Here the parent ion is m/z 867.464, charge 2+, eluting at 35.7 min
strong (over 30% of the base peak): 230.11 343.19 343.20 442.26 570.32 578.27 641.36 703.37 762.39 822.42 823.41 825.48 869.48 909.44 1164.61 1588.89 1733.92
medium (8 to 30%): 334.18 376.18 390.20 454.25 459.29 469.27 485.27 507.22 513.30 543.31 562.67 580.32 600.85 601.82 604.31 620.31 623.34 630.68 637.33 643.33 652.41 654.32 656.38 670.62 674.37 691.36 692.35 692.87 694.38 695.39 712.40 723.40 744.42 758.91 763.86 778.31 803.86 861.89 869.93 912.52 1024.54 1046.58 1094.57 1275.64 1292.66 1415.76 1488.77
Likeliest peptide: TQLVQAALSPAHNAIAE
Assignment confidence: 0.99
Modified residues: none | Elemental formula: C75H124N22O25 | Calculated mass: 1732.9108 Da | Share of listed intensity explained: 45% | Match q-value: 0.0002 | From protein: RNA polymerase sigma-54 factor (rpoN, Q03408) | Residues: 145-161 | Taxon: Caulobacter vibrioides
Peak annotations:
  654.32 y6
  822.42 y8
  909.44 y9
  1164.61 y12
  1292.66 y13
  230.11 b2
  343.20 b3
  442.26 b4
  570.32 b5
  641.36 b6
  712.40 b7
  825.48 b8
  912.52 b9
  1275.64 y13-NH3
  694.38 b7-H2O
  692.87 b14-H2O(2+)
  1733.92 precursor
  469.27 QLVQ internal

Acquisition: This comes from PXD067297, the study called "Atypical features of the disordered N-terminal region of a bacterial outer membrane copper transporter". Taxonomy: Caulobacter vibrioides NA1000. The enzyme used for digestion was trypsin. Spectrometer: timsTOF Pro.